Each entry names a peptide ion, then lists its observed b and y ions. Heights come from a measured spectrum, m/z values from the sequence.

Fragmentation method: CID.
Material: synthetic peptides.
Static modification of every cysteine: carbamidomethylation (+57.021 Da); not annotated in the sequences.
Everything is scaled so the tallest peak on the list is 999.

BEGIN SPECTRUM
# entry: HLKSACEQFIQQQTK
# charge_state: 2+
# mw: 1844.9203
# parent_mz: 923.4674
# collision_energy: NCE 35
|m/z|I(rel)|ion|
|---:|---:|---:|
|798.396|999|y13²⁺|
|1467.690|468|y12|
|1214.599|406|b10|
|854.938|343|y14²⁺|
|1595.785|312|y13|
|892.489|250|y7|
|632.336|234|y5|
|826.388|219|b7|
|1309.620|203|y10|
|1342.657|203|b11|
|850.415|172|b14²⁺|
|1470.716|172|b12|
|1020.547|156|y8|
|1101.515|156|b9|
|745.420|140|y6|
|1380.658|140|y11|
|954.446|125|b8|
|799.891|109|b13²⁺|
|1149.590|94|y9|
|376.219|78|y3|
|379.245|78|b3|
|504.278|62|y4|
|735.862|62|b12²⁺|
|537.314|47|b5|
|551.261|47|b9²⁺|
|697.345|47|b6|
|734.348|47|y12²⁺|
|477.727|31|b8²⁺|
|575.299|31|y9²⁺|
|607.803|31|b10²⁺|
|671.832|31|b11²⁺|
|466.277|16|b4|
|1598.774|16|b13|
END SPECTRUM

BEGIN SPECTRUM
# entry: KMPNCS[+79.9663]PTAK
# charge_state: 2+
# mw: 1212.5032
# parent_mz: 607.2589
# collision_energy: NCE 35
|m/z|I(rel)|ion|
|---:|---:|---:|
|954.375|999|y8|
|543.211|619|y9²⁺|
|416.250|559|y4|
|477.691|500|y8²⁺|
|583.249|360|y5|
|260.143|190|b2|
|429.165|170|y7²⁺|
|857.322|170|y7|
|1085.416|150|y9|
|534.206|100|b9²⁺|
|1067.405|100|b9|
|798.267|60|b6|
|372.143|50|y6²⁺|
|471.238|50|b4|
|498.688|50|b8²⁺|
|218.150|40|y2|
|743.279|40|y6|
|895.320|30|b7|
|319.198|20|y3|
|631.269|20|b5|
END SPECTRUM

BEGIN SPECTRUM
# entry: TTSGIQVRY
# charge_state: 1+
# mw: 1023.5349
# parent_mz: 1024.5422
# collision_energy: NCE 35
|m/z|I(rel)|ion|
|---:|---:|---:|
|843.468|999|b8|
|735.415|166|y6|
|822.447|166|y7|
|923.495|166|y8|
|687.367|125|b7|
|437.251|83|y3|
|460.240|83|b5|
|588.299|83|b6|
|338.182|42|y2|
|565.309|42|y4|
|678.393|42|y5|
END SPECTRUM

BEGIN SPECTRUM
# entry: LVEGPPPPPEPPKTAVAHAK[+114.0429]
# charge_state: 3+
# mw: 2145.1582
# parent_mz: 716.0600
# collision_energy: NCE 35
|m/z|I(rel)|ion|
|---:|---:|---:|
|902.989|999|y17²⁺|
|967.510|919|y18²⁺|
|874.478|859|y16²⁺|
|825.952|460|y15²⁺|
|777.425|430|y14²⁺|
|639.357|330|y5|
|567.325|260|y10²⁺|
|728.899|130|y13²⁺|
|399.224|80|b4|
|1013.530|70|b10|
|342.202|60|b3|
|690.382|60|b7|
|213.160|50|b2|
|680.373|50|y12²⁺|
|518.799|40|y9²⁺|
|593.329|40|b6|
|943.512|40|b19²⁺|
|540.289|30|y4|
|787.435|30|b8|
|907.994|30|b18²⁺|
|261.156|20|y1|
|332.193|20|y2|
|470.272|20|y8²⁺|
|496.277|20|b5|
|631.846|20|y11²⁺|
|668.369|20|b13²⁺|
|839.464|20|b17²⁺|
|1017.044|20|y19²⁺|
|469.252|10|y3|
|811.442|10|y7|
|939.537|10|y8|
|1133.643|10|y10|
END SPECTRUM

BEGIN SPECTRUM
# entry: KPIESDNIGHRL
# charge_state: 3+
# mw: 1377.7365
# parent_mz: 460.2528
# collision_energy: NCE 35
|m/z|I(rel)|ion|
|---:|---:|---:|
|482.283|999|y4|
|625.828|719|y11²⁺|
|449.237|410|b8²⁺|
|784.384|300|b7|
|425.262|150|y3|
|355.209|130|y6²⁺|
|241.645|110|y4²⁺|
|577.302|110|y10²⁺|
|670.341|90|b6|
|298.187|80|y5²⁺|
|392.695|60|b7²⁺|
|520.760|50|y9²⁺|
|595.367|50|y5|
|213.135|40|y3²⁺|
|288.203|40|y2|
|624.328|40|b11²⁺|
|226.155|20|b2|
|339.239|20|b3|
|412.722|20|y7²⁺|
|468.282|20|b4|
|546.278|20|b10²⁺|
|709.410|20|y6|
|897.468|20|b8|
|1040.512|20|y9|
|555.314|10|b5|
|911.469|10|y8|
END SPECTRUM

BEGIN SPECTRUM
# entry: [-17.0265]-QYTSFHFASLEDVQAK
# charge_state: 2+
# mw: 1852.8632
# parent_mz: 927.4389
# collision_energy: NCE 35
|m/z|I(rel)|ion|
|---:|---:|---:|
|894.378|999|b7|
|1107.568|899|y10|
|960.500|859|y9|
|747.310|699|b6|
|889.463|609|y8|
|1409.601|529|b12|
|965.415|470|b8|
|445.277|450|y4|
|1244.627|410|y11|
|854.386|240|b15²⁺|
|622.817|230|y11²⁺|
|1707.765|220|b15|
|689.346|200|y6|
|1294.574|200|b11|
|1508.669|200|b13|
|1636.728|200|b14|
|560.304|180|y5|
|1052.447|180|b9|
|802.430|170|y7|
|696.351|160|y12²⁺|
|1165.531|150|b10|
|739.867|120|y13²⁺|
|790.391|120|y14²⁺|
|871.923|100|y15²⁺|
|554.288|80|y10²⁺|
|1391.695|80|y12|
|346.208|70|y3|
|754.838|70|b13²⁺|
|705.304|60|b12²⁺|
|483.211|50|b8²⁺|
|526.727|50|b9²⁺|
|583.269|50|b10²⁺|
|610.251|50|b5|
|818.868|50|b14²⁺|
|376.150|40|b3|
|647.791|40|b11²⁺|
|463.182|30|b4|
|480.753|30|y9²⁺|
|1478.727|30|y13|
|1579.775|30|y14|
|275.103|10|b2|
END SPECTRUM

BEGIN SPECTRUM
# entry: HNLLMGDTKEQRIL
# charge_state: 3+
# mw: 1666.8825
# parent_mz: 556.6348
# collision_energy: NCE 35
|m/z|I(rel)|ion|
|---:|---:|---:|
|444.269|999|y7²⁺|
|765.919|559|y13²⁺|
|781.366|480|b7|
|658.388|360|y5|
|530.293|300|y9²⁺|
|529.346|260|y4|
|708.898|210|y12²⁺|
|652.356|150|y11²⁺|
|478.277|90|b4|
|252.109|80|b2|
|393.745|70|y6²⁺|
|768.901|70|b13²⁺|
|365.193|60|b3|
|595.814|60|y10²⁺|
|609.318|60|b5|
|786.483|50|y6|
|401.287|40|y3|
|441.711|40|b8²⁺|
|505.758|40|b9²⁺|
|882.414|40|b8|
|501.783|30|y8²⁺|
|634.309|30|b11²⁺|
|712.359|30|b12²⁺|
|887.531|30|y7|
|329.698|20|y5²⁺|
|570.279|20|b10²⁺|
|666.339|20|b6|
|1059.579|20|y9|
|391.187|10|b7²⁺|
|1190.620|10|y10|
END SPECTRUM

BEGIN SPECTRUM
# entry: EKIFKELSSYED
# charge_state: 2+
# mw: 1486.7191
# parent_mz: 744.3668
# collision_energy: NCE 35
|m/z|I(rel)|ion|
|---:|---:|---:|
|677.848|999|b11²⁺|
|1117.505|767|y9|
|888.519|696|b7|
|1230.589|642|y10|
|679.846|500|y11²⁺|
|970.436|464|y8|
|1225.646|464|b10|
|713.299|410|y6|
|600.215|392|y5|
|518.297|375|b4|
|975.551|375|b8|
|371.229|357|b3|
|646.392|321|b5|
|1062.583|285|b9|
|613.327|232|b10²⁺|
|842.341|232|y7|
|426.151|214|y3|
|513.183|178|y4|
|263.087|161|y2|
|775.435|125|b6|
|615.798|107|y10²⁺|
|444.763|89|b7²⁺|
|258.145|71|b2|
|488.279|71|b8²⁺|
|559.256|71|y9²⁺|
|485.722|54|y8²⁺|
|531.795|36|b9²⁺|
END SPECTRUM

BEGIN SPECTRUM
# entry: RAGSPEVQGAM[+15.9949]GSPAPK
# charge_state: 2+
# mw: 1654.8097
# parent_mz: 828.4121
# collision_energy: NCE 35
|m/z|I(rel)|ion|
|---:|---:|---:|
|1412.659|999|b15|
|1244.569|666|b13|
|412.255|333|y4|
|598.294|333|b6|
|697.363|333|b7|
|953.480|333|b10|
|244.166|166|y2|
|1058.530|166|y11|
|1100.515|166|b11|
END SPECTRUM

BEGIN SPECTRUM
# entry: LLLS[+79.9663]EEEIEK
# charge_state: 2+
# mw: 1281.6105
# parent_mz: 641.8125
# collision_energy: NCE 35
|m/z|I(rel)|ion|
|---:|---:|---:|
|528.728|999|y8²⁺|
|1056.450|789|y8|
|943.366|559|y7|
|227.175|420|b2|
|585.271|420|y9²⁺|
|776.367|330|y6|
|389.239|310|y3|
|518.282|270|y4|
|507.258|210|b4|
|276.155|190|y2|
|340.259|180|b3|
|894.386|150|b7|
|1136.512|140|b9|
|1007.470|130|b8|
|647.325|120|y5|
|765.343|90|b6|
|388.687|50|y6²⁺|
|472.186|50|y7²⁺|
|324.166|20|y5²⁺|
|636.300|20|b5|
|1169.534|20|y9|
END SPECTRUM

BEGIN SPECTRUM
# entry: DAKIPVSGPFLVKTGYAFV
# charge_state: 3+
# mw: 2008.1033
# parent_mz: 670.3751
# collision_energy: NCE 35
|m/z|I(rel)|ion|
|---:|---:|---:|
|872.985|999|b17²⁺|
|946.519|460|b18²⁺|
|755.935|310|b15²⁺|
|837.467|210|b16²⁺|
|947.545|130|y18²⁺|
|884.488|120|y8|
|563.319|110|b11²⁺|
|785.419|100|y7|
|499.255|90|y4|
|612.853|90|b12²⁺|
|265.155|60|y2|
|621.350|50|y11²⁺|
|727.424|50|b14²⁺|
|428.250|40|b4|
|506.777|40|b10²⁺|
|657.324|40|y6|
|768.425|40|b8|
|649.861|30|y12²⁺|
|336.192|20|y3|
|556.277|20|y5|
|624.372|20|b6|
|791.437|20|y15²⁺|
|847.979|20|y16²⁺|
|997.572|20|y9|
|1012.546|20|b10|
|1224.699|20|b12|
|315.166|10|b3|
|711.404|10|b7|
END SPECTRUM

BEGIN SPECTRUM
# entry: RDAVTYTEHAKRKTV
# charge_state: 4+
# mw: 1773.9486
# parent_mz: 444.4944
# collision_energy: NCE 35
|m/z|I(rel)|ion|
|---:|---:|---:|
|616.841|999|y10²⁺|
|667.365|839|y11²⁺|
|535.309|639|y9²⁺|
|343.172|400|b3|
|411.563|340|y10³⁺|
|272.135|150|b2|
|543.289|150|b5|
|420.264|130|y7²⁺|
|484.785|130|y8²⁺|
|553.297|120|b14³⁺|
|357.209|70|y9³⁺|
|136.571|50|b2²⁺|
|351.735|40|y6²⁺|
|424.883|40|b11³⁺|
|221.624|30|b4²⁺|
|519.615|30|b13³⁺|
|706.352|30|b6|
|404.203|20|b7²⁺|
|540.290|20|y14³⁺|
|636.820|20|b11²⁺|
|280.512|10|y7³⁺|
|476.916|10|b12³⁺|
END SPECTRUM

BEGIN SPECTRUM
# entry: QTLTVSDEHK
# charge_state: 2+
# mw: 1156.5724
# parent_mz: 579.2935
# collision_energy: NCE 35
|m/z|I(rel)|ion|
|---:|---:|---:|
|615.273|999|y5|
|815.389|599|y7|
|714.342|400|y6|
|928.473|400|y8|
|413.214|200|y3|
END SPECTRUM

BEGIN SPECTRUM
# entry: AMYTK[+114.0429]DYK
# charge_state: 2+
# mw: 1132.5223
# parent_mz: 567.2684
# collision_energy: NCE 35
|m/z|I(rel)|ion|
|---:|---:|---:|
|931.452|999|y6|
|466.230|739|y6²⁺|
|310.176|589|y2|
|824.361|549|b6|
|768.389|509|y5|
|467.196|280|b4|
|667.341|250|y4|
|531.750|160|y7²⁺|
|203.085|150|b2|
|425.203|130|y3|
|987.424|120|b7|
|366.148|80|b3|
|709.334|80|b5|
END SPECTRUM